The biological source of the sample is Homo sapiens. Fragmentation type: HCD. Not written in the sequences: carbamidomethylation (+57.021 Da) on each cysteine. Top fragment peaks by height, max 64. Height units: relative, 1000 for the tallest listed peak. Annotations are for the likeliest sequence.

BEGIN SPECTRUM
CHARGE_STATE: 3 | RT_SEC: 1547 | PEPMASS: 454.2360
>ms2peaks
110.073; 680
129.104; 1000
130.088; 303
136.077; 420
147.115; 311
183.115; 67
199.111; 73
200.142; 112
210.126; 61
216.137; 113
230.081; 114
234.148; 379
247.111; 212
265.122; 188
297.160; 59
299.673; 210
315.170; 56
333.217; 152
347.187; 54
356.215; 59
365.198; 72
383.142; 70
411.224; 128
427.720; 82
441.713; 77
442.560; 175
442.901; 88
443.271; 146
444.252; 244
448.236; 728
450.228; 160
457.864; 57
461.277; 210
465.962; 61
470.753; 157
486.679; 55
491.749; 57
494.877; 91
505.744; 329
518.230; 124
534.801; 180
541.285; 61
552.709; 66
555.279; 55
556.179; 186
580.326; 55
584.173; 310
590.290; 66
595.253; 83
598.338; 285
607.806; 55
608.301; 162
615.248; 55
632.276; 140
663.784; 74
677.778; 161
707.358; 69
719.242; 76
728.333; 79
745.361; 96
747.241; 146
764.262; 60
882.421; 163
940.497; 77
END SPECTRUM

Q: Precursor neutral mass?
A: M = (m/z − 1.00728) × 3 = 1359.686 Da.

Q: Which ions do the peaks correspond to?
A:
ion	m/z
y1-H2O+	129.104
precursor-H2O+++	448.236
immonium H	110.073
immonium Y	136.077
y2+	234.148
b8-H2O++	505.744
y1+	147.115
y1-NH3+	130.088
y5+	598.338
y4-NH3+	444.252
y4+	461.277
y5++	299.673
a2+	265.122
y9++	534.801
b7-H2O+	882.421
y8++	470.753
y3+	333.217
y4-H2O+	443.271
b5-H2O+	632.276
y10+++	411.224
b4-H2O+	518.230
int(DN)	230.081
y2-H2O+	216.137
b6-H2O+	745.361
y8+	940.497
b7-H2O++	441.713
int(NLH)	365.198
y6++	356.215
int(QVS-H2O)	297.160
int(QVS)	315.170
b9-H2O++	555.279
y5-H2O+	580.326
b10++	607.806

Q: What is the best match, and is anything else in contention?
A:
  EYKDNLHQVSK (confidence 0.99)